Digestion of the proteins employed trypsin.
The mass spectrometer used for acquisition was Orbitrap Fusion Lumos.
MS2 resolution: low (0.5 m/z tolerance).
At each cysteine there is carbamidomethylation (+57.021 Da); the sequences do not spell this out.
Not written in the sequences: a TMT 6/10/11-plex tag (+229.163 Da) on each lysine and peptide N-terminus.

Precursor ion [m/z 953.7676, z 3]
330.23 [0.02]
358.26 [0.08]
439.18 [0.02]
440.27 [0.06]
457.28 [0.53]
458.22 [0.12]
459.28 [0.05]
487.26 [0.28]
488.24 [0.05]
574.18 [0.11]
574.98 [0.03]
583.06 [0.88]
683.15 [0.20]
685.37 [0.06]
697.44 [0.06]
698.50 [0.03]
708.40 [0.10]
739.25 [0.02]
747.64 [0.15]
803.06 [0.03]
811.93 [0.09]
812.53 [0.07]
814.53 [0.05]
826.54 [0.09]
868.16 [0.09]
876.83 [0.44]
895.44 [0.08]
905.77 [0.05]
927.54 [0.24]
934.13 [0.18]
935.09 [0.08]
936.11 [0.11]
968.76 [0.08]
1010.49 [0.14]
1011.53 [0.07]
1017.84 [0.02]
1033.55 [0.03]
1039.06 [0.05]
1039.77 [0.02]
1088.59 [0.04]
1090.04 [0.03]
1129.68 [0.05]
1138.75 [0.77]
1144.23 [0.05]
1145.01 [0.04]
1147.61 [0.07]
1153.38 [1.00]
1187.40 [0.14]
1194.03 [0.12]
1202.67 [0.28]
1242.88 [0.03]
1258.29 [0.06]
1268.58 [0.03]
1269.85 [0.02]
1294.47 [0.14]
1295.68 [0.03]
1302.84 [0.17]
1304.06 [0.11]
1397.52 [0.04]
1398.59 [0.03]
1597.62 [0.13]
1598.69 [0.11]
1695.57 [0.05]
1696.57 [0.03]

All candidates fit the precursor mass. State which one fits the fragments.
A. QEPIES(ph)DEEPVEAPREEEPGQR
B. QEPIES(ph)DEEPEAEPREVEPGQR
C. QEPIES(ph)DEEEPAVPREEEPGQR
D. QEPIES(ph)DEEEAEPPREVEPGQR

QEPIES(ph)DEEEAEPPREVEPGQR, option D.

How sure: 99%
Assignments:
- 330.23: a1
- 358.26: b1
- 439.18: y4-18
- 440.27: y4-17
- 457.28: y4
- 458.22: y4 isotope
- 487.26: b2
- 488.24: b2 isotope
- 583.06: y10^2+
- 683.15: y12^2+
- 685.37: y6
- 697.44: b4
- 698.50: b4 isotope
- 747.64: y13^2+
- 803.06: y14-18^2+
- 811.93: y14^2+
- 814.53: y7
- 826.54: b5
- 876.83: y15^2+
- 895.44: b6-98
- 934.13: y16^2+
- 968.76: y17-98^2+
- 1010.49: b7-98
- 1011.53: b7-98 isotope
- 1039.06: b16-98^2+
- 1088.59: b17-98^2+
- 1138.75: y19^2+
- 1147.61: y10-17
- 1153.38: b18-98^2+
- 1187.40: y20^2+
- 1268.58: b9-98
- 1294.47: b21-98^2+
- 1397.52: b10-98
- 1398.59: b10-98 isotope
- 1597.62: b12-98
- 1598.69: b12-98 isotope
- 1695.57: b12
- 1696.57: b12 isotope